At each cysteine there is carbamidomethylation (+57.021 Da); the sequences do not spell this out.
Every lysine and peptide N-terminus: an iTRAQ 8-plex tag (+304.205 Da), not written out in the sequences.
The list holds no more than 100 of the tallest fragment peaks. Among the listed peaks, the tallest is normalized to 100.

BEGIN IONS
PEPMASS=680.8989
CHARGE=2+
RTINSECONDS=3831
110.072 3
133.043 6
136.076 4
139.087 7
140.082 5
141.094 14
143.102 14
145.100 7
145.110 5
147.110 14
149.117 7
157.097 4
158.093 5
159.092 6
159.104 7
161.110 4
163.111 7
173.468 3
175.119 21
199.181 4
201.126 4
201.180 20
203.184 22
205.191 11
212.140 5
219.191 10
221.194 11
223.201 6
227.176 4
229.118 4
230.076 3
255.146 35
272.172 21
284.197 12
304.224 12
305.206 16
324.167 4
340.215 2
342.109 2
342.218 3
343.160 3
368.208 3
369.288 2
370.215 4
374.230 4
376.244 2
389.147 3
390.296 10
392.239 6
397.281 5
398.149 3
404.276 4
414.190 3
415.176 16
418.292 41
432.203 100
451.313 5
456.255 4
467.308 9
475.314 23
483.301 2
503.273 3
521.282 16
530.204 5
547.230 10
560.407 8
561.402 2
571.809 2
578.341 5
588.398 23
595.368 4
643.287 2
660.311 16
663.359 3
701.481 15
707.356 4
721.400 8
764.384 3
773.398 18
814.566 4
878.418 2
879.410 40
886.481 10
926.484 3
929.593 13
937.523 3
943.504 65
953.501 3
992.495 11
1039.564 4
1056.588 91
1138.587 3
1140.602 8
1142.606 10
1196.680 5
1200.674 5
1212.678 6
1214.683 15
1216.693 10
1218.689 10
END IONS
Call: LGLLLDCPR
Certainty: high, 99%
Runners-up: -
Mods: only the fixed ones
Monoisotopic mass: 1359.7851 Da
Intensity explained: 47%
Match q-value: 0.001
Neutral mass: 1359.783 Da
Peak assignments: y3 (432.203) | y8 (943.504) | b1 (418.292) | y2-NH3 (255.146) | b3 (588.398) | b2 (475.314) | y2 (272.172) | y1 (175.119) | y6 (773.398) | y5 (660.311) | y3-NH3 (415.176) | b4 (701.481) | b6 (929.593) | internal GLL (284.197) | a1 (390.296) | y4 (547.230) | y7 (886.481) | a3 (560.407) | imm C(cam) (133.043) | y1-NH3 (158.093) | internal GLLL (397.281) | y4-NH3 (530.204) | internal LL-CO (199.181) | b5 (814.566) | internal LD (229.118) | internal LL (227.176) | y3-H2O (414.190) | y8-NH3 (926.484) | internal LDC (389.147) | y5-NH3 (643.287)

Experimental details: Material from Sus scrofa domesticus was analysed. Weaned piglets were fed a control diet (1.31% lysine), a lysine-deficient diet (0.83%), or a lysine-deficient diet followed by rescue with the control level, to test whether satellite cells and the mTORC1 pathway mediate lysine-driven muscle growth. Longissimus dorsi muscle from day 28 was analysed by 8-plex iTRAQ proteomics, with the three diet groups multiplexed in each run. Sample conditions: run type: fraction series; strain: Duroc x Landrace x Large White crossbred; material: longissimus dorsi skeletal muscle; multiplexed diets: control (1.31% lysine), lysine deficiency (0.83% lysine), lysine rescue, pooled reference; fraction: 12. Proteolysis was carried out with trypsin. Spectra were recorded on Orbitrap Fusion using HCD fragmentation.